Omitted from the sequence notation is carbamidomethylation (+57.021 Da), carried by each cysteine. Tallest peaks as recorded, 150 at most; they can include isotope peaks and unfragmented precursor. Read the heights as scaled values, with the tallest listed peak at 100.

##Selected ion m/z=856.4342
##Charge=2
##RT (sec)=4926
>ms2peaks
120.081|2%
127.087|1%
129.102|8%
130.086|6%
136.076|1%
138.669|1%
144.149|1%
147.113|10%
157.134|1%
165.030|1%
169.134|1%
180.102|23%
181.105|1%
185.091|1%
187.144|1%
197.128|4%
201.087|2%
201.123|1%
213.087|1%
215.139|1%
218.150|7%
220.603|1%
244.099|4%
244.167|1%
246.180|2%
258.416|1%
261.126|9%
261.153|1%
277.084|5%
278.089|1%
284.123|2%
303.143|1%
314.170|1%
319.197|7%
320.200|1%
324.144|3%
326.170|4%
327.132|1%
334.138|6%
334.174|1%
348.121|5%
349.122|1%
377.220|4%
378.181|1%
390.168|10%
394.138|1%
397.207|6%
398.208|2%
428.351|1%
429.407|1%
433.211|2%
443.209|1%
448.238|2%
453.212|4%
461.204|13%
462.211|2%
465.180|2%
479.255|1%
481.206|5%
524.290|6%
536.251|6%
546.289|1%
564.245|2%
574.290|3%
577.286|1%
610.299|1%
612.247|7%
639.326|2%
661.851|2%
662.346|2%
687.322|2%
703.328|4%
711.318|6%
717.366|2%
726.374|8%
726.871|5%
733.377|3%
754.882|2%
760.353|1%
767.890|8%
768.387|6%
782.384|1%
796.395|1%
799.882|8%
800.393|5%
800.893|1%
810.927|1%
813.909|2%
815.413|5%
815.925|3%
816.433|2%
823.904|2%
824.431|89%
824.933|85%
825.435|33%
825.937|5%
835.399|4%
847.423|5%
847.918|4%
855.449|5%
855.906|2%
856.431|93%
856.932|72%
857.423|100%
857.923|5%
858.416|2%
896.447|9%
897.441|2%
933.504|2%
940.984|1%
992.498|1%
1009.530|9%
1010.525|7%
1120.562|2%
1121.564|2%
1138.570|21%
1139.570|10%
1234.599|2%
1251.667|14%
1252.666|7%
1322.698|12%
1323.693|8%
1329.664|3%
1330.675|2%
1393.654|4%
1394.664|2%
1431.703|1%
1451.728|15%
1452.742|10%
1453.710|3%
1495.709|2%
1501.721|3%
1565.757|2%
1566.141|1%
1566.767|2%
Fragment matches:
ion	m/z
y1	147.11
y2	218.15
y3	319.20
y4	448.24
y5	577.29
y6	733.38
y7	896.45
y8	1009.53
y9	1138.57
y10	1251.67
y11	1322.70
y11^2+	661.85
y12	1451.73
y12^2+	726.37
y13^2+	799.88
b2	261.13
b3	390.17
b4	461.20
b5	574.29
b6	703.33
b11	1393.65
b13	1565.76
y1-H2O	129.10
y1-NH3	130.09
y2-NH3	201.12
y8-NH3	992.50
y9-H2O	1120.56
y12-H2O^2+	717.37
y13-CH4SO^2+	767.89
b2-CH4SO	197.13
b3-CH4SO	326.17
b4-CH4SO	397.21
b11-CH4SO	1329.66
a4	433.21
prec-CH4SO^2+	824.43
prec-H2O^2+	847.42
prec^2+	856.43
int EA	201.09
int M[Oxidation]E	277.08
int EAI	314.17
int M[Oxidation]EA	348.12
imm Y	136.08
int M[Oxidation]E isotope	278.09
y3 isotope	320.20
int M[Oxidation]EA isotope	349.12
b4-CH4SO isotope	398.21
b4 isotope	462.21
y12^2+ isotope	726.87
y13-CH4SO^2+ isotope	768.39
prec-CH4SO^2+ isotope	824.93
prec-CH4SO^2+ 2nd isotope	825.44
prec-CH4SO^2+ 3rd isotope	825.94
prec-H2O^2+ isotope	847.92
prec^2+ isotope	856.93
y8 isotope	1010.53
y9-H2O isotope	1121.56
y9 isotope	1139.57
y10 isotope	1252.67
y11 isotope	1323.69
b11-CH4SO isotope	1330.68
b11 isotope	1394.66
y12 isotope	1452.74
b13 isotope	1566.77
Interpretation: IM[Oxidation]EAIELYREETAK
Estimated confidence: very strong
Modified residues: oxidation on M2 | Error: +2.3 ppm | Species: Homo sapiens | Order not fixed by the main ion series: none

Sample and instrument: Sample species: Homo sapiens. Sample conditions: strain: LoVo. The enzyme used for digestion was trypsin. Dissociation method: HCD.